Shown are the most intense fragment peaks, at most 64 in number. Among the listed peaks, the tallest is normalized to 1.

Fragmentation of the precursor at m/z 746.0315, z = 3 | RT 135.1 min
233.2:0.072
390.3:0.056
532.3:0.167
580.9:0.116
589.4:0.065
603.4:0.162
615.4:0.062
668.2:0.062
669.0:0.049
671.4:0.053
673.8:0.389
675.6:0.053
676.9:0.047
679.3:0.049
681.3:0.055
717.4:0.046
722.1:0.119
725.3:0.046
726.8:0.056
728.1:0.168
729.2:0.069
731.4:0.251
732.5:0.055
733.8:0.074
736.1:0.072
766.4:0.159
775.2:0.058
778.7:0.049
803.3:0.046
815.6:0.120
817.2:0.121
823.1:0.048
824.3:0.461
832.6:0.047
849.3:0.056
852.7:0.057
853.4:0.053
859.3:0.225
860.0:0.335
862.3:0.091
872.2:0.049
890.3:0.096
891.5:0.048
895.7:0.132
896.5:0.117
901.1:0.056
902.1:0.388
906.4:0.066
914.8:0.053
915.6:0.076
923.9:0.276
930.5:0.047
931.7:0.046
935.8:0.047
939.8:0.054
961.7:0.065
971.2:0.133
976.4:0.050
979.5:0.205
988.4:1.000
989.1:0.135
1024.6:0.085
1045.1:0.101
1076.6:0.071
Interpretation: FLEQAWDWK[Label:13C(6)15N(2)]EEYASFIR[Label:13C(6)15N(4)] (high, 99%)
Modified residues: a heavy SILAC label on K9 and a heavy SILAC label on R17 | Calculated monoisotopic mass: 2235.0756 Da | Explained intensity: 58% | Source protein: Valine--tRNA ligase (valS, A6QHJ8) | Protein positions: 111-127 | Species: Staphylococcus aureus | Precursor neutral mass: 2235.073 Da | Order not fixed by the main ion series: S14-R17
Peak labels:
233.2 → a2
390.3 → b3
532.3 → y4
580.9 → y9++
589.4 → b5
603.4 → y5
671.4 → b10++
673.8 → y10++
731.4 → y11++
736.1 → b11++
766.4 → y6
815.6 → y12-H2O++
824.3 → y12++
860.0 → y13++
862.3 → a7
890.3 → b7
891.5 → b7 M+1
923.9 → y14++
979.5 → y15-H2O++
988.4 → y15++
1024.6 → y8
1045.1 → y16++
1076.6 → b8

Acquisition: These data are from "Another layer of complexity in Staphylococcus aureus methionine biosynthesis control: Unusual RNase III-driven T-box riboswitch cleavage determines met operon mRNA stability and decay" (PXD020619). The sample comes from Staphylococcus aureus subsp. aureus str. Newman. Digestion enzyme: trypsin. These are CID spectra. MS2 resolution: low (0.5 m/z tolerance).